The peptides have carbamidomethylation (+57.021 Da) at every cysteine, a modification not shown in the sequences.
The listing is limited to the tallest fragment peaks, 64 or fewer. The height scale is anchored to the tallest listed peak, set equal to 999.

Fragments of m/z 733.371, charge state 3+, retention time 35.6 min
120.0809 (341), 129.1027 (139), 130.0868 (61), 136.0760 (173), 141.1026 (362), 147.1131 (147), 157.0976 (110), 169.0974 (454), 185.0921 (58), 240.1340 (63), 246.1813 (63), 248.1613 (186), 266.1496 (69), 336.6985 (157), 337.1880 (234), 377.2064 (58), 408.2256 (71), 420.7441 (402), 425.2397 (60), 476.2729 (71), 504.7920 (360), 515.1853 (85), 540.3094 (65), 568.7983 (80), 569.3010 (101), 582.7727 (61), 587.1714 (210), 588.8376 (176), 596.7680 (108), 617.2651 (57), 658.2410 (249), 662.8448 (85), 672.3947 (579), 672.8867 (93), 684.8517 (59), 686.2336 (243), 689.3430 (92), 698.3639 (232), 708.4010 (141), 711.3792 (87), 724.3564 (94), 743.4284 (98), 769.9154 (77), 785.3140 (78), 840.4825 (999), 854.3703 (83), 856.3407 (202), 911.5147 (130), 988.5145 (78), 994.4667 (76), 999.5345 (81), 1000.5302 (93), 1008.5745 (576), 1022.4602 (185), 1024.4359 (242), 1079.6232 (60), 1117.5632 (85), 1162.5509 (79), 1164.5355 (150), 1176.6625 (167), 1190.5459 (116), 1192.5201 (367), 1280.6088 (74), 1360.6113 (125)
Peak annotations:
| m/z | ion |
|---|---|
| 147.1131 | y1 +K |
| 248.1613 | y2 +T |
| 377.2064 | y3 +E |
| 476.2729 | y4 +V |
| 672.3947 | y6 +PV |
| 336.6985 | y6++ |
| 743.4284 | y7 +A |
| 840.4825 | y8 +P |
| 420.7441 | y8++ |
| 911.5147 | y9 +A |
| 1008.5745 | y10 +P |
| 504.7920 | y10++ |
| 1079.6232 | y11 +A |
| 540.3094 | y11++ |
| 1176.6625 | y12 +P |
| 588.8376 | y12++ |
| 672.8867 | y14++ +PA |
| 708.4010 | y15++ +A |
| 854.3703 | b8 |
| 1022.4602 | b10 +PA |
| 1190.5459 | b12 +PA |
| 129.1027 | y1-H2O |
| 130.0868 | y1-NH3 |
| 988.5145 | y20-H2O++ |
| 994.4667 | a10 |
| 1162.5509 | a12 |
| 141.1026 | int. AP-CO |
| 169.0974 | int. AP |
| 240.1340 | int. APA |
| 266.1496 | int. PAP |
| 337.1880 | int. APAP |
| 425.2397 | int. PVVE |
| 120.0809 | imm. F |
Possible identities: {"FGQDDVVAPAPAPAPAPVVETK plus a sodium ion in place of a proton (+21.982 Da), site not determined": "90%"}
Observed mass: 2197.091 Da

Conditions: Digested with trypsin. Note that the data were acquired on LTQ Orbitrap Elite with HCD fragmentation.